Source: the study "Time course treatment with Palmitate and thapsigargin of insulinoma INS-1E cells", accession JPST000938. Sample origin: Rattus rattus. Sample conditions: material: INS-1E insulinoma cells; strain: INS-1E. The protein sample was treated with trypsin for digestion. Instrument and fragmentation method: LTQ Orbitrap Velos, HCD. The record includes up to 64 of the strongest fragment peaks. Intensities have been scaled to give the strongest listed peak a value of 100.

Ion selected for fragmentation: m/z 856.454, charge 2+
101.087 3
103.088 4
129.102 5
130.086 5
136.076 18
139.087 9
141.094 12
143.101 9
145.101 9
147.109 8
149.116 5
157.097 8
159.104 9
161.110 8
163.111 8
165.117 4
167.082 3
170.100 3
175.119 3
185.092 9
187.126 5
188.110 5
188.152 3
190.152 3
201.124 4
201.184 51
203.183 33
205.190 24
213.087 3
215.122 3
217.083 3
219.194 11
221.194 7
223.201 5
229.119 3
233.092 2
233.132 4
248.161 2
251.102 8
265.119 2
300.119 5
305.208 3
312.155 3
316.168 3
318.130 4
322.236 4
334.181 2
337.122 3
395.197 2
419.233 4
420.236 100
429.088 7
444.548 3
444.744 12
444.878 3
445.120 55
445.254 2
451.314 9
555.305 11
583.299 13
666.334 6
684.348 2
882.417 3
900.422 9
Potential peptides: {"(+304.21)-DYTTDLM(+15.99)TK(+304.21)": "near certain"}
PTMs: an iTRAQ 8-plex tag on the N-terminus, oxidation on M7 and an iTRAQ 8-plex tag on K9
Chemical formula: C60[13C]14H122N16[15N]2O25S
Calculated monoisotopic mass: 1710.8960 Da
Bonds covered: 5 of 8
From protein: Progranulin (Grn, P23785)
Observed mass: 1710.893 Da
Residues whose order the peaks leave open: T4-D5, L6-T8
Peak annotations: {"y1 +K(+304.21)": 451.314, "b1 +(+304.21)-D": 420.236, "b2 +Y": 583.299, "b3 +T": 684.348, "b5 +TD": 900.422, "b3-H2O": 666.334, "b5-H2O": 882.417, "a2": 555.305, "internal-TTD-H2O": 300.119, "internal-TTD": 318.130, "imm Y": 136.076, "whole tag": 305.208}